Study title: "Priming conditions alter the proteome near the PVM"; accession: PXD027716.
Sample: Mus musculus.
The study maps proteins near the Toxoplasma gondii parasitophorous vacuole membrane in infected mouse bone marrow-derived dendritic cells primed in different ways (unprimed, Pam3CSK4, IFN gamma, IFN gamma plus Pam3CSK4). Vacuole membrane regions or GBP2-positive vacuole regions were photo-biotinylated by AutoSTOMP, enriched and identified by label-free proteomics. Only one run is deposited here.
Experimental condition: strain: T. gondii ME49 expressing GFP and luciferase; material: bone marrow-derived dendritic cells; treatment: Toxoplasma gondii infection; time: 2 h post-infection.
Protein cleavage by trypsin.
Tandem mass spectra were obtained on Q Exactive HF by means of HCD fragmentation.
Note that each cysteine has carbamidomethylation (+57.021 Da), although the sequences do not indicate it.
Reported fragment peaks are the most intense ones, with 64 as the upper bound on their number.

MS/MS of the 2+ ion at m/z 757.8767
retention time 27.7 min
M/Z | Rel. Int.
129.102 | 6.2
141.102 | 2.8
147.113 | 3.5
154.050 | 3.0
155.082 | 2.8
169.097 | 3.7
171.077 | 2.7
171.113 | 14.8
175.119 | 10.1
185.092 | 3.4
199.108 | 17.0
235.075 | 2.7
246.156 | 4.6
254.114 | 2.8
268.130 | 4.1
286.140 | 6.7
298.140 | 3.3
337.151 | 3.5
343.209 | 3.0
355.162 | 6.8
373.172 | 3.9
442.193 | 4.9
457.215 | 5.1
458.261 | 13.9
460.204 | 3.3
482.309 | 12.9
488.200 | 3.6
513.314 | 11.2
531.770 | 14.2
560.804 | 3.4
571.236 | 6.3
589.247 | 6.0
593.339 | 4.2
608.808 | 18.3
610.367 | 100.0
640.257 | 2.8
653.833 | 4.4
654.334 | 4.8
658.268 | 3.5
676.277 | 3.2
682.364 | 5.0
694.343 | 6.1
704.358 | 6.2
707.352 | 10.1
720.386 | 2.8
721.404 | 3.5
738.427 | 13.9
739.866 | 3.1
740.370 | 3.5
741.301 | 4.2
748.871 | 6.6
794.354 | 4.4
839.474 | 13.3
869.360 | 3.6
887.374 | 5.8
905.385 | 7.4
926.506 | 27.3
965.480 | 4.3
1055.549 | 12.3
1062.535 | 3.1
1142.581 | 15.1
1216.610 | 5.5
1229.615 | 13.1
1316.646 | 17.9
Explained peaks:
y(1): 175.119
y(2): 246.156
y(5): 513.314
y(6): 610.367
y(7): 738.427
y(8): 839.474
y(9): 926.506
y(10): 1055.549
y(11): 1142.581
y(12): 1229.615
y(13): 1316.646
y(14)^2: 707.352
b(2): 199.108
b(3): 286.140
b(4): 373.172
b(5): 460.204
b(6): 589.247
b(7): 676.277
b(9): 905.385
y(6)-NH3: 593.339
y(7)-NH3: 721.404
b(3)-H2O: 268.130
b(4)-H2O: 355.162
b(5)-H2O: 442.193
b(6)-H2O: 571.236
b(7)-H2O: 658.268
b(9)-H2O: 887.374
a(2): 171.113
p-H2O^2: 748.871
internal PG: 155.082
internal PS: 185.092
internal PSSSE: 488.200
Possible sequences:
  TPSSSESTQPPGLAR	confident
Modifications: none; Chemical formula: C62H103N19O25; Theoretical neutral mass: 1513.7372 Da; Precursor error: +1.1 ppm; Matched intensity: 68%; Bonds covered: 12 of 14; Protein match: TBC1 domain family member 2A (Tbc1d2, B1AVH7); Measured neutral mass: 1513.739 Da